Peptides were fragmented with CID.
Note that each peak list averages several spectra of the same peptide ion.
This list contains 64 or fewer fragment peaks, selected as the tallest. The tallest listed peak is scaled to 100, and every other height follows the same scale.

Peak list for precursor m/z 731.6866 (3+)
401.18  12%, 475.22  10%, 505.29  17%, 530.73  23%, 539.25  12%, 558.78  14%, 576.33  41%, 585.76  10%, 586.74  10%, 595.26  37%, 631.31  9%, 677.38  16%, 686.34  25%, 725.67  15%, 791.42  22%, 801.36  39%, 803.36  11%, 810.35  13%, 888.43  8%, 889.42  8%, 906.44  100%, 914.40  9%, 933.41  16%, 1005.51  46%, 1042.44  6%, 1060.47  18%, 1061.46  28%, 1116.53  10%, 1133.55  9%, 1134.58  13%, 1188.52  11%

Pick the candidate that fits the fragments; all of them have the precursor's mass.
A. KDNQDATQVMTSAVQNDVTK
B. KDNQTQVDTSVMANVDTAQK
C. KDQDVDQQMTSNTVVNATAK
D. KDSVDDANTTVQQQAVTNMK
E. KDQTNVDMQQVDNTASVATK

E (KDQTNVDMQQVDNTASVATK). b and y ions that find a matching peak: 0 for A, 0 for B, 1 for C, 2 for D and 14 for E.

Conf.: secure, 99%
Fragment annotation: {"505.29": "y5", "576.33": "y6", "677.38": "y7", "791.42": "y8", "906.44": "y9", "1005.51": "y10", "1133.55": "y11", "631.31": "y12^2", "686.34": "b6", "801.36": "b7", "401.18": "b7^2", "1060.47": "b9", "530.73": "b9^2", "1188.52": "b10", "888.43": "y9-18", "889.42": "y9-17", "1116.53": "y11-17", "558.78": "y11-17^2", "914.40": "b8-18", "1042.44": "b9-18", "585.76": "b10-18^2", "725.67": "precursor-18^3"}